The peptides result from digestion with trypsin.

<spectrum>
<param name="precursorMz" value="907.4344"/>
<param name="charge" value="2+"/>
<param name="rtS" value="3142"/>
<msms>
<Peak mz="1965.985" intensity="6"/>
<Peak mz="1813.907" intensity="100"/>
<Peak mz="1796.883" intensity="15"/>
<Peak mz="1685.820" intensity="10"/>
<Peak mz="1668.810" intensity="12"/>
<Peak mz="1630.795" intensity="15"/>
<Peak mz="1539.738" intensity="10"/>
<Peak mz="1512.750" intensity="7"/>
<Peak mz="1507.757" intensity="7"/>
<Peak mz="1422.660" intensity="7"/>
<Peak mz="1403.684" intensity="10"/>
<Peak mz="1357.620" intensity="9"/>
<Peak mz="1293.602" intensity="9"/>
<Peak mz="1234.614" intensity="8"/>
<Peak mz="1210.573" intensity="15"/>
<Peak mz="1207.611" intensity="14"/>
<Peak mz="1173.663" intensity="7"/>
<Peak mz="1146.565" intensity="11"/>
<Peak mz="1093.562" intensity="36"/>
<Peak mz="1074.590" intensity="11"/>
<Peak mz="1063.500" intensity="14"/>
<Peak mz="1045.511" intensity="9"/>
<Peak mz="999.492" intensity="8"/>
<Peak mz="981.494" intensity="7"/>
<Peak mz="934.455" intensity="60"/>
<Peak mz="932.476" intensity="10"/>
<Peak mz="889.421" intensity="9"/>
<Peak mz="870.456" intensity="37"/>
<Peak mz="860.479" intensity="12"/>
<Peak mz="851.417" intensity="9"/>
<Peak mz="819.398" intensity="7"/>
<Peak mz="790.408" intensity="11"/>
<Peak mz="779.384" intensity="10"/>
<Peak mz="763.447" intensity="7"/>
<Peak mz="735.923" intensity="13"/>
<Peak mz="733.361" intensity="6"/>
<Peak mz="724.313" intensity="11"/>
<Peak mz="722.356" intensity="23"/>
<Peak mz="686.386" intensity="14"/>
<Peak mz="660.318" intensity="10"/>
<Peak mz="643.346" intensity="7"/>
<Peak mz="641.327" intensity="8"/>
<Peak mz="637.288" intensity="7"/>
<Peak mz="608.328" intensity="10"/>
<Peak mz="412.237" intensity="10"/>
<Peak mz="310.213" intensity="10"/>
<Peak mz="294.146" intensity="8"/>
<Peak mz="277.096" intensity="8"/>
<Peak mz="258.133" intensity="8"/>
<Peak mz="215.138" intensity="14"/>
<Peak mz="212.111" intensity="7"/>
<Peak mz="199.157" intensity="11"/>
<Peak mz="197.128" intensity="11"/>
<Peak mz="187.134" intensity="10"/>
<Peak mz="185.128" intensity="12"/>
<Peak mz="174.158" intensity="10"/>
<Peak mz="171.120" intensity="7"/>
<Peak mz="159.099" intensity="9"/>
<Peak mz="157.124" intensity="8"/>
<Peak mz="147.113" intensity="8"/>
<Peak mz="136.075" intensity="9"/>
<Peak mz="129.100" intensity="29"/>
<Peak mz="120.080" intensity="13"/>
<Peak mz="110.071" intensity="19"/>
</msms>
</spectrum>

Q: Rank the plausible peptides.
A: LTLEM(+15.99)FEPISDDIM(+15.99)K
Confidence in the match: 0.99

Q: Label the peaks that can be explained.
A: 147.113 [y1]; 294.146 [y2]; 637.288 [y5]; 724.313 [y6]; 934.455 [y8]; 1063.500 [y9]; 1210.573 [y10]; 1357.620 [y11]; 215.138 [b2]; 660.318 [y6-CH4SO]; 819.398 [y7-H2O]; 870.456 [y8-CH4SO]; 1146.565 [y10-CH4SO]; 1293.602 [y11-CH4SO]; 197.128 [b2-H2O]; 310.213 [b3-H2O]; 733.361 [b6-H2O]; 120.080 [imm. F]

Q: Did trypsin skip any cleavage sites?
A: No site was missed.

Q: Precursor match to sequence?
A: The expected m/z is 907.4335, making the error +0.9 ppm.